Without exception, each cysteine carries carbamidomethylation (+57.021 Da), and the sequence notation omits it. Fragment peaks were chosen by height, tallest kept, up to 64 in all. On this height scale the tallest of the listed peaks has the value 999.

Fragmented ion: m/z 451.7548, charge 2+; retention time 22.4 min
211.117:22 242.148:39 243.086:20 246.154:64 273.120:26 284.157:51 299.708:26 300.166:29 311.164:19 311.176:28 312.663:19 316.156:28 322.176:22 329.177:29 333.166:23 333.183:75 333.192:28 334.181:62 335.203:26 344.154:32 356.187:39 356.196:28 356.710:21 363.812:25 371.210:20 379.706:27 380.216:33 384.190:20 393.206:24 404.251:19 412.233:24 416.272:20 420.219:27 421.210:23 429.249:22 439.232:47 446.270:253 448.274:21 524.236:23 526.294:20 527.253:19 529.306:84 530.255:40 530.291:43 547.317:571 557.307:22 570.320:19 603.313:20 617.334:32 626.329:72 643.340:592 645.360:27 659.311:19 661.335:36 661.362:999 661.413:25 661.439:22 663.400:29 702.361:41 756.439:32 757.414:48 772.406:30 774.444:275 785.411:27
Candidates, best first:
- GALNTLSAR, near certain, 99%
Modified residues: none
Monoisotopic mass: 901.4981 Da
Precursor mass error: -3.4 ppm
Intensity explained: 71%
Protein's organism: Caulobacter vibrioides
Neutral mass: 901.495 Da
Annotated peaks: 242.15 -> b3; 246.15 -> y2; 316.16 -> y3-NH3; 322.18 -> y6-H2O++; 333.19 -> y3; 356.20 -> b4; 429.25 -> y4-NH3; 439.23 -> b5-H2O; 446.27 -> y4; 529.31 -> y5-H2O; 530.29 -> y5-NH3; 547.32 -> y5; 570.32 -> b6; 643.34 -> y6-H2O; 661.36 -> y6; 756.44 -> y7-H2O; 757.41 -> y7-NH3; 774.44 -> y7

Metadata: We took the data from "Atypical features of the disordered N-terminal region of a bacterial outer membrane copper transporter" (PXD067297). The biological material was derived from Caulobacter vibrioides NA1000. The peptides come from proteins digested with trypsin. Instrument = timsTOF Pro.